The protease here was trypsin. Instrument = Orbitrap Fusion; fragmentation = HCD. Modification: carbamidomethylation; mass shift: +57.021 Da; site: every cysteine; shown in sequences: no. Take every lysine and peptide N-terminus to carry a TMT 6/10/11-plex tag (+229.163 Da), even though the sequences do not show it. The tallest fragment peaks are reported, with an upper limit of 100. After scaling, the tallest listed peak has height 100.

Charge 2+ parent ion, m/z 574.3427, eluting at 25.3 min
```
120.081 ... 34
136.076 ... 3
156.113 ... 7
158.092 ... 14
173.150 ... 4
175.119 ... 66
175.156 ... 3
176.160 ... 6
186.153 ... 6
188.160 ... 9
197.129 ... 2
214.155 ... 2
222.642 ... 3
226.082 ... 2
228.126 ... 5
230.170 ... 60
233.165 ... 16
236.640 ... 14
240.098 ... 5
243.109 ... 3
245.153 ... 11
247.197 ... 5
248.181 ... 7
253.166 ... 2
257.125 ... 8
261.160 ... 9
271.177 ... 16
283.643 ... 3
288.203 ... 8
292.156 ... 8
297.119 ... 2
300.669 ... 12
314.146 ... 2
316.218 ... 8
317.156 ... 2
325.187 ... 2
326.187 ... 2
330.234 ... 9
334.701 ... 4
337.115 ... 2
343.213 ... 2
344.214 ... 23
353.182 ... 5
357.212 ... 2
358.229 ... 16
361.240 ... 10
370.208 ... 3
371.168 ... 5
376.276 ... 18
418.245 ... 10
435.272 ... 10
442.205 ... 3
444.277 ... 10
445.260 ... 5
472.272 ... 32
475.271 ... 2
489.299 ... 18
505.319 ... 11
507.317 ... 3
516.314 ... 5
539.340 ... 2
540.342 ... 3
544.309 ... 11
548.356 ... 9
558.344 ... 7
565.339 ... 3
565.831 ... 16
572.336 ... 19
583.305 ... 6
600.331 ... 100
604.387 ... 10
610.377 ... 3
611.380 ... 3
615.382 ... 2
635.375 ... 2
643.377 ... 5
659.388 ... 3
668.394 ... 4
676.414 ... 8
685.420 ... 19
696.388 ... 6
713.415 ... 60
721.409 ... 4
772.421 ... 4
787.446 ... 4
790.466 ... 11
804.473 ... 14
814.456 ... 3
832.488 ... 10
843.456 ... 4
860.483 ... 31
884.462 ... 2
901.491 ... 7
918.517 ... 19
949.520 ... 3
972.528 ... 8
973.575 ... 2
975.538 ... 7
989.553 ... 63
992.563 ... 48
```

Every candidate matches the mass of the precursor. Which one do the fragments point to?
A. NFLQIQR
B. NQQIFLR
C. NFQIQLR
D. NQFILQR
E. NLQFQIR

B.

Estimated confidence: firm, 99%
Marked peaks: 120.08 -> imm. F; 158.09 -> y1-NH3+; 175.12 -> y1+; 230.17 -> whole tag; 233.17 -> int IF-CO; 257.13 -> int QQ; 261.16 -> int IF; 271.18 -> y2-NH3+; 288.20 -> y2+; 316.22 -> a1+; 344.21 -> b1+; 370.21 -> int QQI; 418.25 -> y3-NH3+; 435.27 -> y3+; 444.28 -> a2+; 472.27 -> b2+; 548.36 -> y4+; 565.34 -> precursor-H2O++; 565.83 -> precursor-NH3++; 572.34 -> a3+; 583.31 -> b3-NH3+; 600.33 -> b3+; 659.39 -> y5-NH3+; 676.41 -> y5+; 685.42 -> a4+; 696.39 -> b4-NH3+; 713.42 -> b4+; 787.45 -> y6-NH3+; 804.47 -> y6+; 832.49 -> a5+; 843.46 -> b5-NH3+; 860.48 -> b5+; 973.58 -> b6+